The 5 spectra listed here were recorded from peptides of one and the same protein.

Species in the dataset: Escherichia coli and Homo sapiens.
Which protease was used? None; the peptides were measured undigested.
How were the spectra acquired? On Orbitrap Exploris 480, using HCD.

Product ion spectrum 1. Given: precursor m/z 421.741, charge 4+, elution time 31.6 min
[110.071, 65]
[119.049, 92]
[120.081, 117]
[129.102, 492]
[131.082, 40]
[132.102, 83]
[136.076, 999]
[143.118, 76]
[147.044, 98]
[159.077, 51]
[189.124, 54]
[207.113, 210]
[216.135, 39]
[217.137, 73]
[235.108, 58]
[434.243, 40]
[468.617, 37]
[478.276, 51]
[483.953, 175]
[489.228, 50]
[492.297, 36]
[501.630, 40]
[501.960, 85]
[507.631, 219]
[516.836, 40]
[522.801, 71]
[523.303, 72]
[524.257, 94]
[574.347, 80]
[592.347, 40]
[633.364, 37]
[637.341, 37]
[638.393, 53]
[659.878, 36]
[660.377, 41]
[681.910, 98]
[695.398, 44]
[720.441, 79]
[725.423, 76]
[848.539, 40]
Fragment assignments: 132.102 [y1 +I], 189.124 [y2 +G], 592.347 [y5 +KFQ], 720.441 [y6 +K], 848.539 [y7 +K], 516.836 [y9^2 +AI], 574.347 [y10^2 +D], 638.393 [y11^2 +K], 681.910 [y12^2 +S], 725.423 [y13^2 +S], 483.953 [y13^3], 507.631 [y14^3 +A], 235.108 [b2 +YA], 207.113 [a2], 131.082 [int. AS-CO], 159.077 [int. AS], 216.135 [int. SK], 120.081 [imm(F)], 136.076 [imm(Y)]
Interpretation: YASSKDAIKKKFQGI
Estimated confidence: 99%

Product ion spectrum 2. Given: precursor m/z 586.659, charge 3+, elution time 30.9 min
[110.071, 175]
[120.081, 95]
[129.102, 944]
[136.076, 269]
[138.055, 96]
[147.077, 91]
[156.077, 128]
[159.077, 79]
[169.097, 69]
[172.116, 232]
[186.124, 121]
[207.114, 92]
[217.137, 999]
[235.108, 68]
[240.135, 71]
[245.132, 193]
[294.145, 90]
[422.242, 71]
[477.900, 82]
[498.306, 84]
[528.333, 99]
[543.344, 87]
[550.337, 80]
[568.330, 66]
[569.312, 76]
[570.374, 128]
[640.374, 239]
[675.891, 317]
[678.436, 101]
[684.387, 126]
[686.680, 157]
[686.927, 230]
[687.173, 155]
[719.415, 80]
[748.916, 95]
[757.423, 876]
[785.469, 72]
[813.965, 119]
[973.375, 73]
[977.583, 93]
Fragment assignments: 147.077 [y1 +Q], 294.145 [y2 +F], 422.242 [y3 +K], 550.337 [y4 +K], 678.436 [y5 +K], 977.583 [y8 +DAI], 640.374 [y11^2 +SSK], 675.891 [y12^2 +A], 757.423 [y13^2 +Y], 813.965 [y14^2 +I], 245.132 [b2 +MI], 748.916 [y13-NH3^2], 217.137 [a2], 159.077 [int. AS], 207.114 [int. YA-CO], 235.108 [int. YA], 120.081 [imm(F)], 136.076 [imm(Y)]
Interpretation: MIYASSKDAIKKKFQ
Estimated confidence: 99%

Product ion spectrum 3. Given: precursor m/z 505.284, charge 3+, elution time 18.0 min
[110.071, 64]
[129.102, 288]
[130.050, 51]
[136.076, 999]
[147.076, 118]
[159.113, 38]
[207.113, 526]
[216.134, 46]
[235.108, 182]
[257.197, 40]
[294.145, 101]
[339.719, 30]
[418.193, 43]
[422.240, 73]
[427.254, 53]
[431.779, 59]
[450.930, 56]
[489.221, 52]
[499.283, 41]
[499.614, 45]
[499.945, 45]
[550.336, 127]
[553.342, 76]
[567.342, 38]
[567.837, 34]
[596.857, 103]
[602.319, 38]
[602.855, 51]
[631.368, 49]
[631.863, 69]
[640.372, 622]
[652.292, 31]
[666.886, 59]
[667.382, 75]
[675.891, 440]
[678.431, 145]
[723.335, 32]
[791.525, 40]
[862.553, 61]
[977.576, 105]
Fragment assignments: 147.076 [y1 +Q], 294.145 [y2 +F], 422.240 [y3 +K], 550.336 [y4 +K], 678.431 [y5 +K], 339.719 [y5^2], 862.553 [y7 +AI], 431.779 [y7^2], 977.576 [y8 +D], 553.342 [y9^2 +K], 596.857 [y10^2 +S], 640.372 [y11^2 +S], 427.254 [y11^3], 675.891 [y12^2 +A], 450.930 [y12^3], 235.108 [b2 +YA], 652.292 [b6], 723.335 [b7 +A], 130.050 [y1-NH3], 631.368 [y11-H2O^2], 631.863 [y11-NH3^2], 666.886 [y12-H2O^2], 667.382 [y12-NH3^2], 207.113 [a2], 499.283 [parent-H2O^3], 216.134 [int. SK], 257.197 [int. KK], 418.193 [int. SSKD], 136.076 [imm(Y)], 499.614 [parent-H2O^3 13C], 499.945 [parent-H2O^3 13C2]
Interpretation: YASSKDAIKKKFQ
Estimated confidence: 99%

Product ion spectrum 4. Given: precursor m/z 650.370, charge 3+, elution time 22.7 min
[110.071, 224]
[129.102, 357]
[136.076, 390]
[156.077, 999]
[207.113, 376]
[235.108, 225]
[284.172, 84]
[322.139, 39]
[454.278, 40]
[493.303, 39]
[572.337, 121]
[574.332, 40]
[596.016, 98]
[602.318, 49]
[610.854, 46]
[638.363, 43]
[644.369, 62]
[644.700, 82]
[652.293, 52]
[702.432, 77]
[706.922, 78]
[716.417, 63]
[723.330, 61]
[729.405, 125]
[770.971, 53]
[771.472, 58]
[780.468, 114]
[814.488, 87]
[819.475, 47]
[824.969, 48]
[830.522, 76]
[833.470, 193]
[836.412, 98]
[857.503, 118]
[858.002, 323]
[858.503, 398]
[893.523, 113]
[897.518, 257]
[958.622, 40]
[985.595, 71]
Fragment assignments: 156.077 [y1 +H], 284.172 [y2 +K], 454.278 [y4 +GI], 729.405 [y6 +FQ], 857.503 [y7 +K], 985.595 [y8 +K], 493.303 [y8^2], 706.922 [y12^2], 770.971 [y13^2 +K], 814.488 [y14^2 +S], 858.002 [y15^2 +S], 572.337 [y15^3], 893.523 [y16^2 +A], 596.016 [y16^3], 235.108 [b2 +YA], 322.139 [b3 +S], 652.293 [b6 +SKD], 723.330 [b7 +A], 836.412 [b8 +I], 610.854 [b11^2 +KKK], 833.470 [b15^2], 897.518 [b16^2 +K], 207.113 [a2], 644.369 [parent-H2O^3], 644.700 [parent-NH3^3], 110.071 [imm(H)], 136.076 [imm(Y)], 771.472 [y13^2 13C], 858.503 [y15^2 13C]
Interpretation: YASSKDAIKKKFQGIKH
Estimated confidence: 99%

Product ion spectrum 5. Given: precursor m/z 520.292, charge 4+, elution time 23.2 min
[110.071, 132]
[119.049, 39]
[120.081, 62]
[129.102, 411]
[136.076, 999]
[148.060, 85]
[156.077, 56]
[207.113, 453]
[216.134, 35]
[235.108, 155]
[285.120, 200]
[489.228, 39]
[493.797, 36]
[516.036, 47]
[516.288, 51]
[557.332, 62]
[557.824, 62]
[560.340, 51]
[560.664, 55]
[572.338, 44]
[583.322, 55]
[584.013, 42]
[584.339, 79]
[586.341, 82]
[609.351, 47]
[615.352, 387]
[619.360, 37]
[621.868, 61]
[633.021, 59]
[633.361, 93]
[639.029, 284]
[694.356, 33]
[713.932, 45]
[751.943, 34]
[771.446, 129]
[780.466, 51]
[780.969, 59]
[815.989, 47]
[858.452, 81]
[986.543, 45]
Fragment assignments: 148.060 [y1 +E], 285.120 [y2 +H], 207.113 [y3^2 +K], 583.322 [y5 +GI], 858.452 [y7 +FQ], 986.543 [y8 +K], 557.824 [y9^2 +K], 621.868 [y10^2 +K], 713.932 [y12^2 +AI], 771.446 [y13^2 +D], 557.332 [y14^3 +K], 586.341 [y15^3 +S], 615.352 [y16^3 +S], 639.029 [y17^3 +A], 235.108 [b2 +YA], 694.356 [y6-NH3], 516.036 [parent-NH3^4], 216.134 [int. SK], 110.071 [imm(H)], 120.081 [imm(F)], 136.076 [imm(Y)], 516.288 [parent-NH3^4 13C]
Interpretation: YASSKDAIKKKFQGIKHE
Estimated confidence: 99%

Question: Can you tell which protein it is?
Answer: Destrin (DSTN, P60981, Homo sapiens).

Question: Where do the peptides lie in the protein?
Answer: MIYASSKDAIKKKFQ (115-129), YASSKDAIKKKFQ (117-129), YASSKDAIKKKFQGI (117-131), YASSKDAIKKKFQGIKH (117-133), YASSKDAIKKKFQGIKHE (117-134).

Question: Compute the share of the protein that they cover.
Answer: In residues: 20 of 165, or 12%.